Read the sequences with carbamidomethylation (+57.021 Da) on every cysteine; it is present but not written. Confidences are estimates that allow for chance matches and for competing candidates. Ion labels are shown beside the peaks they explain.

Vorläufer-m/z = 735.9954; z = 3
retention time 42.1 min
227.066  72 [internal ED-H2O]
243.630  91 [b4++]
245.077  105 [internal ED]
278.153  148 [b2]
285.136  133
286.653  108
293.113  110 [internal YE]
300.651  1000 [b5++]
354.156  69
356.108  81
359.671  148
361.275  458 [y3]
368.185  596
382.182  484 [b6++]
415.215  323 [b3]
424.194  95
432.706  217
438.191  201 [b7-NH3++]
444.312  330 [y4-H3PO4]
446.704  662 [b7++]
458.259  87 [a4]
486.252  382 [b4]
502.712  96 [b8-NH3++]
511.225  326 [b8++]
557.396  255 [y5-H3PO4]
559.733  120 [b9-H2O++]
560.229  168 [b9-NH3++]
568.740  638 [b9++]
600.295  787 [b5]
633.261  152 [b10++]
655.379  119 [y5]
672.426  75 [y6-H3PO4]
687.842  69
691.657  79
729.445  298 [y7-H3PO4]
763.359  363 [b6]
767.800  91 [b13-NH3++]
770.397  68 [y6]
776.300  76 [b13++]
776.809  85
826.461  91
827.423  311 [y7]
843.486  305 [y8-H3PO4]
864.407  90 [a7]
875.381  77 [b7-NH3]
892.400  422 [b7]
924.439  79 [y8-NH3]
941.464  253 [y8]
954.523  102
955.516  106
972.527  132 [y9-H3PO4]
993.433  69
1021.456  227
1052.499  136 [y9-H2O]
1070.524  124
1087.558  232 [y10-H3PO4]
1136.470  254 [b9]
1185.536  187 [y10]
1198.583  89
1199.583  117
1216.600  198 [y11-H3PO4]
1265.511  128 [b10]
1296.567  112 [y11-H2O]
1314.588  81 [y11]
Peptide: R(+6.02)DHANYEEDENGDIT(+79.97)PIK(+4.03) (prob. 0.99)
Modifications: a heavy SILAC label on R1, phosphorylation on T15 and a SILAC label on K18
Precursor error: +1.0 ppm
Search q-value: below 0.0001
Protein match: M-phase phosphoprotein 6 (MPHOSPH6, Q99547)
Position in protein: 133-150
Organism: Homo sapiens

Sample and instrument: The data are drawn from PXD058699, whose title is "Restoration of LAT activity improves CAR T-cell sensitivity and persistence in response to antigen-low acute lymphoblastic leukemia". The sample originates from Homo sapiens. Sample details: strain: Jurkat (CD22BBz CAR clone) co-incubated with NALM6; material: cells; time: 15 min co-incubation; extract: phosphopeptides (TiO2 and Fe-NTA enrichment); fraction: high pH fraction 5. enzyme=trypsin. Instrument: Q Exactive HF-X (fragmentation by HCD).